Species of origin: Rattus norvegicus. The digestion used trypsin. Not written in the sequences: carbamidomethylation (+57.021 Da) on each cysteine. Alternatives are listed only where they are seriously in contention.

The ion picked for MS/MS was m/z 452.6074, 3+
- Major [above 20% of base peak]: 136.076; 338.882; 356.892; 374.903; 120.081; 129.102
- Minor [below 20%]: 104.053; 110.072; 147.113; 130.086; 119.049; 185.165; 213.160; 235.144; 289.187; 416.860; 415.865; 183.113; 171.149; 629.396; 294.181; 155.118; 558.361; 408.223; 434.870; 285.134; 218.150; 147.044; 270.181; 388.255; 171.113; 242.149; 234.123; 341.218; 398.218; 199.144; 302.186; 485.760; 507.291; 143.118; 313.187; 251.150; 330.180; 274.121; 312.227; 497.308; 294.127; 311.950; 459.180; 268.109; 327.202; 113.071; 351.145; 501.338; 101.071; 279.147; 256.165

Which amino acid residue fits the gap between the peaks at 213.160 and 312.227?
The interval measures 99.067 and matches valine (V), residue mass 99.068.

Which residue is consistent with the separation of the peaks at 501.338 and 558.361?
The gap comes to 57.023. The residue that fits is glycine (G), residue mass 57.021.

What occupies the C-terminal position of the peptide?
K, lysine.

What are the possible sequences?
IVVVGAGMAGLVAAK
Confidence in the match: almost certain, 99%

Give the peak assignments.
104.053,imm M
129.102,y1-H2O
130.086,y1-NH3
147.113,y1
185.165,a2
213.160,b2
218.150,y2
289.187,y3
312.227,b3
388.255,y4
501.338,y5
558.361,y6
629.396,y7

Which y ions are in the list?
y1, y2, y3, y4, y5, y6 and y7.

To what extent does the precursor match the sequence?
The mass error is -0.2 ppm, as the calculated m/z is 452.6075.

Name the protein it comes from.
Amine oxidase (Lao1, A6JZK6), residues 60 to 74.